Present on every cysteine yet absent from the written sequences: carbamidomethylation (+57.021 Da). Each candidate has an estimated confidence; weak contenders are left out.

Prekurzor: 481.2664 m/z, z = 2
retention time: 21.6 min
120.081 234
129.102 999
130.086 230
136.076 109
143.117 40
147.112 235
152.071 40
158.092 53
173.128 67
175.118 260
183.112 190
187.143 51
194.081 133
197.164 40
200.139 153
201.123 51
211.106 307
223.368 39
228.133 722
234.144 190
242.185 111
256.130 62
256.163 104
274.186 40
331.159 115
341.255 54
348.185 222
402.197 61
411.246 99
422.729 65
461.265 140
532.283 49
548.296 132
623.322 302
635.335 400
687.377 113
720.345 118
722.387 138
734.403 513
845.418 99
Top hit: VQVSSLNSK, near certain, 99%
Modified residues: none
Calculated monoisotopic mass: 960.5240 Da
Precursor mass error: -6.0 ppm
Backbone bonds with an ion: 7 of 8
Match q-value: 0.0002
Protein's organism: Mus musculus
Neutral mass: 960.518 Da
Stretches of unproven order: V1-Q2
Peak labels: 129.102 is y1-H2O | 130.086 is y1-NH3 | 147.112 is y1 | 173.128 is int SL-CO | 183.112 is int SL-H2O | 200.139 is a2 | 201.123 is int SL | 211.106 is b2-NH3 | 228.133 is b2 | 234.144 is y2 | 331.159 is y3-NH3 | 348.185 is y3 | 402.197 is int QVSS | 422.729 is y8-H2O^2+ | 461.265 is y4 | 548.296 is y5 | 635.335 is y6 | 734.403 is y7 | 845.418 is y8-NH3

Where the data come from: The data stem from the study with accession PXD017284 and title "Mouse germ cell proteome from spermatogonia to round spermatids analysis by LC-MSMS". Source organism: Mus musculus. The sample: material: male germ cells; fraction: fraction 3. Protease: trypsin. The mass spectrometer used was Q Exactive HF, with HCD as the fragmentation method.